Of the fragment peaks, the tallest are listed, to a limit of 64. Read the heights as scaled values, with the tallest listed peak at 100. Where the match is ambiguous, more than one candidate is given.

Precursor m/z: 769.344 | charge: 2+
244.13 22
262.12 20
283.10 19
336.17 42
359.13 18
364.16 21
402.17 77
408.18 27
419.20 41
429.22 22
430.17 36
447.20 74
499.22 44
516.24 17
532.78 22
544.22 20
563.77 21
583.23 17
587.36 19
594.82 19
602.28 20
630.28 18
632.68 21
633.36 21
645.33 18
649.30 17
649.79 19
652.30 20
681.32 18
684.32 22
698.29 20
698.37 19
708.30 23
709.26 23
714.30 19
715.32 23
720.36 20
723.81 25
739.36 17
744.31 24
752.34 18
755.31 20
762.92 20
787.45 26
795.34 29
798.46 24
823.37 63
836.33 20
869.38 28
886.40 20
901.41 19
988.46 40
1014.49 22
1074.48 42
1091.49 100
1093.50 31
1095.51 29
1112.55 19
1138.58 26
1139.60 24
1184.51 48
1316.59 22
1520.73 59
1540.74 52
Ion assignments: y12 at 1091.49, b5 at 447.20, y9 at 823.37, b13-NH3 at 1184.51, y12-NH3 at 1074.48, b5-NH3 at 430.17, b10 at 869.38, y5 at 408.18, b8 at 715.32, b3 at 262.12, b8-NH3 at 698.29, b9-NH3 at 755.31
Proposed peptides:
* GFGGQPGNGPFNAGGFG | favoured, 75%
Precursor neutral mass: 1536.673 Da

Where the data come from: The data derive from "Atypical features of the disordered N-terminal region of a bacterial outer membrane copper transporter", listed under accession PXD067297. The sample under study is from Caulobacter vibrioides NA1000. Recorded for this sample: strain: NA1000; medium: PYE. Proteolysis: trypsin. The instrument was timsTOF Pro.